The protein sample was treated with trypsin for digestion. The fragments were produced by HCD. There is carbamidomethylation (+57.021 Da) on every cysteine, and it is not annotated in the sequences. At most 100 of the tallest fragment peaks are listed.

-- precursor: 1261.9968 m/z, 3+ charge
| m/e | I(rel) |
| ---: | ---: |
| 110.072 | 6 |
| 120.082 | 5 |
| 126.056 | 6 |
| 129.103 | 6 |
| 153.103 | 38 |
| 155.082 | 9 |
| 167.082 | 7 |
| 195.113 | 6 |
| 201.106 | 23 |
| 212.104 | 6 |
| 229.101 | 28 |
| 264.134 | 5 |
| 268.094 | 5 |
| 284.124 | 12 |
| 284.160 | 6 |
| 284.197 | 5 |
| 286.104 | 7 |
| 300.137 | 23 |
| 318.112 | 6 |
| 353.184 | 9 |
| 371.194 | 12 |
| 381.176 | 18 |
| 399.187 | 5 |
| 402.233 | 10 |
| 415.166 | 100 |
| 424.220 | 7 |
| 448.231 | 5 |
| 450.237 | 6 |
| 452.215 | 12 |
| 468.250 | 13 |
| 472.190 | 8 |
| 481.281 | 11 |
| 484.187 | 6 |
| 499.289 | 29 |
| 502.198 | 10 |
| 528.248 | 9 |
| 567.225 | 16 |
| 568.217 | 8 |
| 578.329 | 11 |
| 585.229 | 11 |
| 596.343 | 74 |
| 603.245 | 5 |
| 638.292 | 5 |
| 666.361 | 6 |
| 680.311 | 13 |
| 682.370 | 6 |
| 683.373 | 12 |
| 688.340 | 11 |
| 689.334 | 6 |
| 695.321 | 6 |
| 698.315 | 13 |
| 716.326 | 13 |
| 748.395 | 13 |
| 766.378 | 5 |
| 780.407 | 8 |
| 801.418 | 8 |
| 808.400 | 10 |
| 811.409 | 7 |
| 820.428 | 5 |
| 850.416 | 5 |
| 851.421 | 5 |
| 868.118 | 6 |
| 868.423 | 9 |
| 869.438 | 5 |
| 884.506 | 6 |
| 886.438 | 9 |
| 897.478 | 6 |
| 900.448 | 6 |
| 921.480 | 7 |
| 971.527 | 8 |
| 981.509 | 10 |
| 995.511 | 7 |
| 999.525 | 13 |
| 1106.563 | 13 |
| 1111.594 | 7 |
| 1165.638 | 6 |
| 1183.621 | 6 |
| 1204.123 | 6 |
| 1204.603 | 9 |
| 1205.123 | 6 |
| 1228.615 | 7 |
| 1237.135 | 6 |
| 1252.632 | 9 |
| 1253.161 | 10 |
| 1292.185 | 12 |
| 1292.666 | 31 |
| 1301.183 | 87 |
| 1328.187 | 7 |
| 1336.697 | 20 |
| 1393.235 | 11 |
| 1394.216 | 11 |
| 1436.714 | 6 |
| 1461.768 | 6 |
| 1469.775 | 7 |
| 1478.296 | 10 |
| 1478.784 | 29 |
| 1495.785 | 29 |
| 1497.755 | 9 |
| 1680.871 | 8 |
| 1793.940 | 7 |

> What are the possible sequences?
PMAN[+0.9840]STLLGLLAPPGEAWGILGQPPNRPNHSPPPSAK, probability 99%

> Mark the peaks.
{"y(4)": 402.23, "y(5)": 499.29, "y(6)": 596.34, "y(7)": 683.37, "y(8)": 820.43, "y(14)": 1495.79, "y(14) 2+": 748.40, "y(16)": 1680.87, "y(17)": 1793.94, "y(17) 2+": 897.48, "y(23) 2+": 1204.12, "y(24) 2+": 1252.63, "y(25) 2+": 1301.18, "y(26) 2+": 1336.70, "y(27) 2+": 1393.24, "y(29) 2+": 1478.30, "b(2)": 229.10, "b(3)": 300.14, "b(4)": 415.17, "b(5)": 502.20, "b(6)": 603.25, "b(7)": 716.33, "b(9)": 886.44, "b(10)": 999.53, "y(1)-H2O": 129.10, "y(5)-H2O": 481.28, "y(6)-H2O": 578.33, "y(25)-H2O 2+": 1292.19, "y(25)-NH3 2+": 1292.67, "y(26)-NH3 2+": 1328.19, "y(29)-NH3 2+": 1469.78, "b(5)-H2O": 484.19, "b(6)-H2O": 585.23, "b(7)-H2O": 698.32, "b(8)-H2O": 811.41, "b(9)-H2O": 868.42, "b(10)-H2O": 981.51, "b(12)-H2O": 1165.64, "a(2)": 201.11, "a(7)": 688.34, "a(10)": 971.53, "int(PG)": 155.08, "int(PP)": 195.11, "int(PN)": 212.10, "int(PGE)": 284.12, "int(LLG)": 284.20, "int(MAN[+0.9840])": 318.11, "int(PPSA)": 353.18, "int(PPGE)": 381.18, "int(PPPSA)": 450.24, "int(PPGEA)": 452.22, "int(PPGEAW)": 638.29, "H immonium": 110.07}